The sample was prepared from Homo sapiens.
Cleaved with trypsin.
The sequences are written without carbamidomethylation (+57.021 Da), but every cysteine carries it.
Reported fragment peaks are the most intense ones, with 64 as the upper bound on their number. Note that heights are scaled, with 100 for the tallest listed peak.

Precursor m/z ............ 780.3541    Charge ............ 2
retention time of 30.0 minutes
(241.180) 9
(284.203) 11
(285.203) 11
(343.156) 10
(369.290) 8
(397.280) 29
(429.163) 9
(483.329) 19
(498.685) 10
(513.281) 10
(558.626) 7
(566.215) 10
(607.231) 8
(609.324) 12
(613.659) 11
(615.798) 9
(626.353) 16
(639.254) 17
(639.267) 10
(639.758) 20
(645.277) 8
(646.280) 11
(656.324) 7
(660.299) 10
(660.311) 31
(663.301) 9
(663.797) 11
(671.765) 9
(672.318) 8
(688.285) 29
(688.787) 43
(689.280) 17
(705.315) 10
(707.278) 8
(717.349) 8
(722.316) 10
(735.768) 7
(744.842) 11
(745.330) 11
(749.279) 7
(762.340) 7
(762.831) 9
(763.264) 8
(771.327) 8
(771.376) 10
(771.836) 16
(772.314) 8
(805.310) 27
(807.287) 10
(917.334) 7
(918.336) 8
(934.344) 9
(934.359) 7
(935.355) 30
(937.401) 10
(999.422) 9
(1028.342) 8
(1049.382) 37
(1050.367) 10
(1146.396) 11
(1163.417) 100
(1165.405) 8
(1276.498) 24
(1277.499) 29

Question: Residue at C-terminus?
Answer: Arginine (R)

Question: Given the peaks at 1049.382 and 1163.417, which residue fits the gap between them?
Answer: They sit 114.035 apart, and that matches asparagine (N) (residue mass 114.043).

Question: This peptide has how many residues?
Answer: Residue count: 12.

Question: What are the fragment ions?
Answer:
* 645.277 = y4
* 805.310 = y5 +C
* 934.344 = y6 +E
* 1049.382 = y7 +D
* 1163.417 = y8 +N
* 1276.498 = y9 +I
* 688.285 = y10^2 +V
* 744.842 = y11^2 +L
* 397.280 = b4
* 626.353 = b6 +ND
* 917.334 = y6-NH3
* 1146.396 = y8-NH3
* 609.324 = b6-NH3
* 771.836 = p-NH3^2
* 688.787 = y10^2 iso1
* 918.336 = y6-NH3 iso1
* 1277.499 = y9 iso1

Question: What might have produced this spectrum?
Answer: ALVINDECY[Phospho]QVR
Estimated confidence: 99%

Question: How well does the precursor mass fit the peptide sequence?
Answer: The calculated m/z equals 780.3498; accordingly, the error equals +5.5 ppm.

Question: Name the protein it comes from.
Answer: Sister chromatid cohesion protein PDS5 homolog A (PDS5A, Q29RF7), residues 918 to 929.

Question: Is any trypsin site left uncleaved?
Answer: Missed sites: 0.

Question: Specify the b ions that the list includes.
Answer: b4 and b6.